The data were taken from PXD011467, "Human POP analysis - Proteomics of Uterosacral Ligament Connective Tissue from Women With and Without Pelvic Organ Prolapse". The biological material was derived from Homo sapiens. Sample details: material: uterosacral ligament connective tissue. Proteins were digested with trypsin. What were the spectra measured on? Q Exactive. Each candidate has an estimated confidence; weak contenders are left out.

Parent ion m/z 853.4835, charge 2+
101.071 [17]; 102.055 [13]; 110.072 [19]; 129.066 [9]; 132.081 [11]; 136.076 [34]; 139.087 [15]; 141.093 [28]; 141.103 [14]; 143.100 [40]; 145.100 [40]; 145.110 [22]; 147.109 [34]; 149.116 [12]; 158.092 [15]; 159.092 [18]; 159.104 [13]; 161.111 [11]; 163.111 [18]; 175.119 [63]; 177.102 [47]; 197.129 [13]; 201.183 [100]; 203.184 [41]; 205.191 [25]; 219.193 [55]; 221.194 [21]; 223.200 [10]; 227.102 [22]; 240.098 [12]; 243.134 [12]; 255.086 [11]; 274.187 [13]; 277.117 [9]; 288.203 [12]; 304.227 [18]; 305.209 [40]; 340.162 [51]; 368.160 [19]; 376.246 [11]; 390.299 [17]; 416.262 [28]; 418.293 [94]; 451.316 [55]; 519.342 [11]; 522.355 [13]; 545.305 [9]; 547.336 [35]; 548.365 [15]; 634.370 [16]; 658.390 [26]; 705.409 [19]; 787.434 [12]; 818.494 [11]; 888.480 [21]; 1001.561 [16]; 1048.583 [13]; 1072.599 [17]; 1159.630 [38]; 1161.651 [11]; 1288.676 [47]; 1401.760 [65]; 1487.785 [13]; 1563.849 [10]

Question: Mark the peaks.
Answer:
101.07: imm Q
102.06: imm E
158.09: y1-NH3
175.12: y1
288.20: y2
390.30: a1
416.26: y3
418.29: b1
519.34: a2
545.31: y4
547.34: b2
634.37: b3
658.39: y5
705.41: b4
787.43: y6
818.49: b5
888.48: y7
1001.56: y8
1048.58: b7
1072.60: y9
1159.63: y10
1288.68: y11

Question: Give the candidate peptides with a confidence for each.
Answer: (+304.21)-LESALTELEQLR
Estimated probability: 0.99

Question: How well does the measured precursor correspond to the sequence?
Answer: The error is -2.4 ppm relative to the theoretical m/z of 853.4855.